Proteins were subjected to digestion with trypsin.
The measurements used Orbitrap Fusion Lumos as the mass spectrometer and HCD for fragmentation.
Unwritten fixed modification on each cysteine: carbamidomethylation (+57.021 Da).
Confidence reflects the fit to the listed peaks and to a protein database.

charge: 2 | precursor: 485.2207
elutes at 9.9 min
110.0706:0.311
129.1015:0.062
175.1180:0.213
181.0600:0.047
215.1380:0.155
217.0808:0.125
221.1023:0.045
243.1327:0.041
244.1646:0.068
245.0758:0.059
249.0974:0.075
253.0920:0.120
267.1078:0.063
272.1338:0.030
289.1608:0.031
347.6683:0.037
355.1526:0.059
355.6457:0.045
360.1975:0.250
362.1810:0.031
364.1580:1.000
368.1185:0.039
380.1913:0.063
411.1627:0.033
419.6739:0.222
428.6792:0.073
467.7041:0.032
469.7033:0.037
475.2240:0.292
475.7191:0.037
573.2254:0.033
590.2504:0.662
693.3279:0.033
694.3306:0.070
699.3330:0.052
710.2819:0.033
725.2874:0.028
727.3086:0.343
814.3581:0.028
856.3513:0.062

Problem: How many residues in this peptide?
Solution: 8 amino acid residues.

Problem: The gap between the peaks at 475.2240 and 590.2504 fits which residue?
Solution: The gap comes to 115.0264. The residue that fits is aspartate (D), residue mass 115.0269.

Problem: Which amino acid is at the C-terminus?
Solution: Arginine, i.e. R.

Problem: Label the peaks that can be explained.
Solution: {"y1 +R": 175.1180, "y2 +N": 289.1608, "y3 +A": 360.1975, "y4 +D": 475.2240, "y5 +D": 590.2504, "y6 +H": 727.3086, "y6^2+": 364.1580, "y7 +E": 856.3513, "y7^2+": 428.6792, "b2 +LE": 243.1327, "b3 +H": 380.1913, "y2-NH3": 272.1338, "y5-NH3": 573.2254, "y6-NH3": 710.2819, "y6-H2O^2+": 355.1526, "y6-NH3^2+": 355.6457, "y7-H2O^2+": 419.6739, "b3-H2O": 362.1810, "a2": 215.1380, "int. EH-H2O": 249.0974, "int. HD": 253.0920, "int. EH": 267.1078, "int. HDD": 368.1185, "H immonium": 110.0706}

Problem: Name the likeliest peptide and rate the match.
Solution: LEHDDANR
ID confidence: 0.99

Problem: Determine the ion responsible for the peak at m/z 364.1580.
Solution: The signal at m/z 364.1580 corresponds to y6^2+, namely the last 6 residues (HDDANR), charge 2+.

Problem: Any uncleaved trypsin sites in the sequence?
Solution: Zero.

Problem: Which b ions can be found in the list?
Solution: b2 and b3.